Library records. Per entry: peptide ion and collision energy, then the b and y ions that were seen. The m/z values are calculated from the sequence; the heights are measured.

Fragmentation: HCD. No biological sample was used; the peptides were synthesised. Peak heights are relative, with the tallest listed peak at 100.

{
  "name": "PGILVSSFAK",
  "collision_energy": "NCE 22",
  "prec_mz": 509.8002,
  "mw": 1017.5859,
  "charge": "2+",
  "peaks": [[147.113, 20, "y1+"], [155.081, 62, "b2+"], [218.150, 4, "y2+"], [268.166, 93, "b3+"], [381.250, 58, "b4+"], [432.763, 4, "y8++"], [452.250, 10, "y4+"], [461.274, 3, "y9++"], [480.318, 35, "b5+"], [539.282, 68, "y5+"], [567.350, 7, "b6+"], [638.351, 100, "y6+"], [751.435, 96, "y7+"], [801.451, 6, "b8+"], [864.519, 34, "y8+"], [872.488, 6, "b9+"], [921.540, 48, "y9+"]]
}

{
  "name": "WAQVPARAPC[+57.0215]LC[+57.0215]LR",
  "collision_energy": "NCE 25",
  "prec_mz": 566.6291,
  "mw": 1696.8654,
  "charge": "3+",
  "peaks": [[175.119, 2, "y1+"], [258.124, 12, "b2+"], [288.203, 1, "y2+"], [386.182, 15, "b3+"], [485.251, 6, "b4+"], [558.792, 3, "y9++"], [607.318, 100, "y10++"], [656.852, 40, "y11++"], [720.882, 67, "y12++"], [756.400, 41, "y13++"], [818.401, 1, "y6+"]]
}

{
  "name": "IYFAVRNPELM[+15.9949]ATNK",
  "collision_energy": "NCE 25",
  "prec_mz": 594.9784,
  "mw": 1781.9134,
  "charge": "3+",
  "peaks": [[147.113, 1, "y1+"], [261.156, 1, "y2+"], [277.155, 19, "b2+"], [347.184, 1, "y6++"], [362.203, 1, "y3+"], [375.719, 1, "b6++"], [424.223, 3, "b3+"], [432.740, 1, "b7++"], [433.241, 1, "y4+"], [460.231, 3, "y8++"], [495.260, 1, "b4+"], [517.253, 1, "y9++"], [545.788, 1, "b9++"], [580.276, 2, "y5+"], [594.329, 13, "b5+"], [602.330, 1, "b10++"], [644.838, 9, "y11++"], [675.847, 1, "b11++"], [680.356, 20, "y12++"], [693.360, 3, "y6+"], [750.430, 1, "b6+"], [753.890, 100, "y13++"], [761.890, 1, "b13++"], [818.911, 1, "b14++"], [822.403, 1, "y7+"], [835.422, 21, "y14++"], [864.473, 2, "b7+"], [919.455, 1, "y8+"], [1033.498, 1, "y9+"], [1090.568, 1, "b9+"]]
}

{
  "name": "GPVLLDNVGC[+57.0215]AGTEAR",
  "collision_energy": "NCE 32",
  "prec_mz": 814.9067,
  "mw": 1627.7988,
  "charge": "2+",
  "peaks": [[155.081, 32, "b2+"], [175.119, 6, "y1+"], [246.156, 15, "y2+"], [254.150, 50, "b3+"], [367.234, 23, "b4+"], [375.199, 4, "y3+"], [476.246, 3, "y4+"], [480.318, 7, "b5+"], [533.268, 12, "y5+"], [595.345, 5, "b6+"], [604.305, 11, "y6+"], [688.335, 1, "y13++"], [709.388, 1, "b7+"], [764.336, 12, "y7+"], [808.456, 2, "b8+"], [821.357, 100, "y8+"], [920.425, 25, "y9+"], [1034.468, 42, "y10+"], [1149.495, 77, "y11+"], [1262.579, 61, "y12+"], [1375.663, 24, "y13+"], [1474.732, 6, "y14+"]]
}

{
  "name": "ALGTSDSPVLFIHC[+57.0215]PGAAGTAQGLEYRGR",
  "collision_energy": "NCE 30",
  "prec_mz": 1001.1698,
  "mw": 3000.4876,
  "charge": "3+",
  "peaks": [[175.119, 6, "y1+"], [185.128, 37, "b2+"], [232.140, 4, "y2+"], [242.150, 17, "b3+"], [276.156, 6, "y4++"], [343.198, 11, "b4+"], [425.730, 4, "y7++"], [489.759, 5, "y8++"], [525.278, 4, "y9++"], [551.305, 8, "y4+"], [604.313, 8, "y11++"], [632.289, 4, "b7+"], [639.831, 7, "y12++"], [752.387, 53, "y15++"], [832.402, 37, "y16++"], [900.932, 55, "y17++"], [941.494, 4, "b10+"], [957.474, 39, "y18++"], [978.512, 4, "y8+"], [1031.008, 58, "y19++"], [1087.550, 42, "y20++"], [1088.562, 35, "b11+"], [1137.084, 15, "y21++"], [1185.610, 100, "y22++"], [1229.126, 49, "y23++"], [1286.640, 29, "y24++"], [1330.156, 34, "y25++"], [1380.680, 7, "y26++"], [1409.190, 31, "y27++"], [1503.766, 3, "y15+"]]
}

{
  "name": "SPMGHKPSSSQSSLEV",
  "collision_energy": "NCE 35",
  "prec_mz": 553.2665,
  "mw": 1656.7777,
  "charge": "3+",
  "peaks": [[118.086, 100, "y1+"], [185.092, 43, "b2+"], [247.129, 10, "y2+"], [373.154, 7, "b4+"], [498.732, 8, "b10++"], [510.213, 19, "b5+"], [562.761, 28, "b11++"], [606.277, 21, "b12++"], [638.308, 23, "b6+"], [649.793, 30, "b13++"], [706.335, 14, "b14++"], [735.361, 5, "b7+"], [770.857, 6, "b15++"], [822.393, 17, "b8+"], [909.425, 6, "b9+"], [996.457, 11, "b10+"]]
}

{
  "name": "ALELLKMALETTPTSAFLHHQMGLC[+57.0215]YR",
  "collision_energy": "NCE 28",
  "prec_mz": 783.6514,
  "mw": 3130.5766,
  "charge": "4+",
  "peaks": [[175.119, 6, "y1+"], [185.128, 15, "b2+"], [314.171, 13, "b3+"], [338.182, 2, "y2+"], [427.255, 12, "b4+"], [532.742, 5, "y8++"], [540.339, 7, "b5+"], [556.823, 4, "b10++"], [601.271, 5, "y9++"], [606.624, 33, "y15+++"], [611.297, 1, "y4+"], [640.307, 6, "y16+++"], [657.813, 3, "y10++"], [668.318, 3, "y5+"], [731.348, 6, "y11++"], [766.866, 8, "y12++"], [778.416, 7, "b21+++"], [799.359, 4, "y6+"], [799.475, 5, "b7+"], [810.382, 16, "y13++"], [860.906, 14, "y14++"], [864.755, 3, "y22+++"], [870.512, 12, "b8+"], [902.450, 3, "y23+++"], [909.432, 100, "y15++"], [927.418, 6, "y7+"], [959.956, 9, "y16++"], [1010.480, 9, "y17++"], [1064.476, 10, "y8+"], [1075.001, 3, "y18++"], [1112.638, 10, "b10+"], [1201.535, 6, "y9+"], [1213.686, 3, "b11+"], [1232.582, 2, "y21++"], [1314.734, 3, "b12+"]]
}

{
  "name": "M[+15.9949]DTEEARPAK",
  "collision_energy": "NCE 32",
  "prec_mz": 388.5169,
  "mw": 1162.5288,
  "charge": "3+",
  "peaks": [[147.113, 78, "y1+"], [263.070, 17, "b2+"], [271.674, 97, "y5++"], [315.203, 26, "y3+"], [400.717, 17, "y7++"], [451.241, 16, "y8++"], [671.383, 100, "y6+"], [800.426, 50, "y7+"]]
}

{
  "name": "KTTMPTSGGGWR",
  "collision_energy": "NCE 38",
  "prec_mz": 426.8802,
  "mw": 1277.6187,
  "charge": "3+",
  "peaks": [[175.119, 45, "y1+"], [209.614, 4, "y3++"], [230.150, 15, "b2+"], [238.124, 3, "y4++"], [331.198, 12, "b3+"], [361.198, 24, "y2+"], [418.220, 39, "y3+"], [462.238, 48, "b4+"], [475.241, 55, "y4+"], [532.263, 100, "y5+"], [619.295, 95, "y6+"], [720.342, 21, "y7+"], [817.395, 3, "y8+"]]
}